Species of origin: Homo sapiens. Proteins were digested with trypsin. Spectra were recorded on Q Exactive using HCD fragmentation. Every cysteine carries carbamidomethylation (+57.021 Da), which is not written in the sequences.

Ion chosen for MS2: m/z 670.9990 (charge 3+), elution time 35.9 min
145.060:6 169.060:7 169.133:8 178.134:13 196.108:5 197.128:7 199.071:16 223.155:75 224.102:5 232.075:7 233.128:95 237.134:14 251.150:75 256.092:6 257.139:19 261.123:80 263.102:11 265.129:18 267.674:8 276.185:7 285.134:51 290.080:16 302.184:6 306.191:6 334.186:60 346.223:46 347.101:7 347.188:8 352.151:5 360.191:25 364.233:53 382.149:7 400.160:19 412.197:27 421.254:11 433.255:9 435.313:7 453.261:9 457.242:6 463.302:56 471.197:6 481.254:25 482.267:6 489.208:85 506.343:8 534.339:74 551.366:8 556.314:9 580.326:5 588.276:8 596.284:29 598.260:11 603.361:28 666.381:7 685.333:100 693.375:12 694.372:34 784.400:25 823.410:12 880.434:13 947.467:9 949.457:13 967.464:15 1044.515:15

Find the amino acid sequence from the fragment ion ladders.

With a charge of 3+, the precursor at m/z 670.9990 amounts to 2009.975 Da as a neutral molecule.

The y ions, taken from the C-terminus, build up from water plus a proton (19.018):
y 352.151: +333.133 = a gap, perhaps F + W, or M(+15.99) + W
y 489.208: +137.057 = H
y 588.276: +99.068 = V
y 685.333: +97.057 = P
y 784.400: +99.067 = V
y 947.467: +163.067 = Y
y 1044.515: +97.048 = P
Last y ion to whole peptide (MH+): 966.47 = an unresolved gap

b ions in order from the N-terminus, measured from a proton (1.007):
b2 251.150: +250.143 = a gap, perhaps H + L/I
b3 364.233: +113.083 = L/I
b4 463.302: +99.069 = V
b5 534.339: +71.037 = A
b6 694.372: +160.033 = C(+57.02)
b7 823.410: +129.038 = E
b8 880.434: +57.024 = G
b9 967.464: +87.030 = S

Sequence with mass gaps: [gap 250.143]LVACEGSPYVPVH[gap 333.133]. L = Leu or Ile.

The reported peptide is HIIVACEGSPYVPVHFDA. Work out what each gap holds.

250.143 Da is HI, whose residues add up to 250.143.
333.133 Da is FDA, whose residues add up to 333.132.
Total: 2009.967 Da calculated, 2009.975 Da from the precursor.

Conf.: almost certain, 99%
Assignments: 145.060 (internal-GS), 169.133 (internal-VP-CO), 197.128 (internal-VP), 223.155 (a2), 232.075 (internal-AC), 233.128 (internal-PY-CO), 237.134 (internal-VH), 251.150 (b2), 257.139 (internal-HF-CO), 261.123 (internal-PY), 263.102 (internal-FD), 267.674 (b5 2+), 285.134 (internal-HF), 290.080 (internal-CE), 334.186 (internal-PVH), 346.223 (b3-H2O), 347.101 (internal-CEG), 352.151 (y3), 360.191 (internal-PYV), 364.233 (b3), 400.160 (internal-HFD), 433.255 (internal-VPVH), 457.242 (internal-PYVP), 463.302 (b4), 471.197 (y4-H2O), 481.254 (internal-PVHF), 489.208 (y4), 506.343 (a5), 534.339 (b5), 556.314 (internal-PYVPV), 588.276 (y5), 596.284 (internal-PVHFD), 685.333 (y6), 693.375 (internal-PYVPVH), 694.372 (b6), 784.400 (y7), 823.410 (b7), 880.434 (b8), 947.467 (y8), 949.457 (b9-H2O), 967.464 (b9), 1044.515 (y9)